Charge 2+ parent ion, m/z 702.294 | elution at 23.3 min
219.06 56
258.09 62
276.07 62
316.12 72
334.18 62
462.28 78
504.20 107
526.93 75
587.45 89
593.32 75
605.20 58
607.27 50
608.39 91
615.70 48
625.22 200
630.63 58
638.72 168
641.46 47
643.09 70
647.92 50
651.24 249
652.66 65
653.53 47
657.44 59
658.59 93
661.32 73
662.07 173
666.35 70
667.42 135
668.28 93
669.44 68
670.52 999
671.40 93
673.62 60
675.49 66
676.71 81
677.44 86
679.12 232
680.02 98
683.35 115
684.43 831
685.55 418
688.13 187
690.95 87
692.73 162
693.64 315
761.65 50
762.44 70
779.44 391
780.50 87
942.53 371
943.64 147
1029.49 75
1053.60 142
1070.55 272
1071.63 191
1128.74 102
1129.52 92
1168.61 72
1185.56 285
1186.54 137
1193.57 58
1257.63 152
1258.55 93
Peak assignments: 219.06 b2; 258.09 y2-H2O; 276.07 y2; 316.12 b3-H2O; 334.18 b3; 462.28 b4; 504.20 y4; 593.32 y9++; 607.27 b5-H2O; 608.39 b5-NH3; 625.22 b5; 651.24 y5; 693.64 prec-H2O++; 762.44 y6-NH3; 779.44 y6; 780.50 y6 isotope; 942.53 y7; 943.64 y7 isotope; 1029.49 b8; 1053.60 y8-NH3; 1070.55 y8; 1071.63 y8 isotope; 1128.74 b9; 1168.61 y9-NH3; 1185.56 y9; 1186.54 y9 isotope; 1257.63 b10; 1258.55 b10 isotope
Putative IDs:
1. M(ox)ADQYQM(ox)EVEK [0.99]
PTMs: oxidation on M1 and oxidation on M7 | Elemental formula: C57H90N14O23S2 | Bond coverage: 9 of 10 | From protein: Trigger factor (tig, A0A1M6FL79) | Location: 385-395 | Protein's organism: Butyrivibrio fibrisolvens | Residues the ladder does not order: M1-A2

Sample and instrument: The digestion used trypsin. For these spectra the fragmentation method was CID. Expect fragment mass errors of up to 0.5 m/z.